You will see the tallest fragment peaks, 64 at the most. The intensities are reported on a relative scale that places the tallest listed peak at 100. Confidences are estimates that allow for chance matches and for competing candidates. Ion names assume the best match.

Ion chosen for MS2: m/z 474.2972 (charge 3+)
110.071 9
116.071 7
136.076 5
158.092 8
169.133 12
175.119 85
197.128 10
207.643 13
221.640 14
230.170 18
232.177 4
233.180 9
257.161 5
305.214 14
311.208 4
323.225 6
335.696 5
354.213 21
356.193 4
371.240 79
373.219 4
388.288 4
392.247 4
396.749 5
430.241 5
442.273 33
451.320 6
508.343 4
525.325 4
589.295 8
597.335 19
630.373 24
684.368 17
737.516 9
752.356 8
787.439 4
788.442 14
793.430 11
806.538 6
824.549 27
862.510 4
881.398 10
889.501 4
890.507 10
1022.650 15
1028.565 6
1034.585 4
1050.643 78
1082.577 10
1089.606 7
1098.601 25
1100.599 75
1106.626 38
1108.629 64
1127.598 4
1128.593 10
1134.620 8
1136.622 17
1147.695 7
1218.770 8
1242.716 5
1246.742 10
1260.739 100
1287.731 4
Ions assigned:
m/z 175.119: y1
m/z 371.240: y3
m/z 597.335: y5
m/z 684.368: y6
m/z 737.516: b1
m/z 824.549: b2
m/z 1050.643: b4
m/z 1147.695: b5
m/z 158.092: y1-NH3
m/z 257.161: y2-NH3
m/z 354.213: y3-NH3
m/z 806.538: b2-H2O
m/z 1022.650: a4
m/z 305.214: intact tag
Ranking:
* [+304.2071]-K[+304.2071]SPEPVR 95%
Modifications: a TMTpro tag on the N-terminus and a TMTpro tag on K1; Elemental formula: C51[13C]14H111N13[15N]4O17; Calculated mass: 1419.8695 Da; Mass error: +0.2 ppm; From protein: CCN family member 1 (Ccn1, P18406); Residues: 289-295; Protein's organism: Mus musculus; Observed mass: 1419.870 Da

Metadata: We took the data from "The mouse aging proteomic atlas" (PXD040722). Organism(s): Mus musculus. Proteins were cut into peptides with trypsin. Source instrument: Orbitrap Fusion Lumos.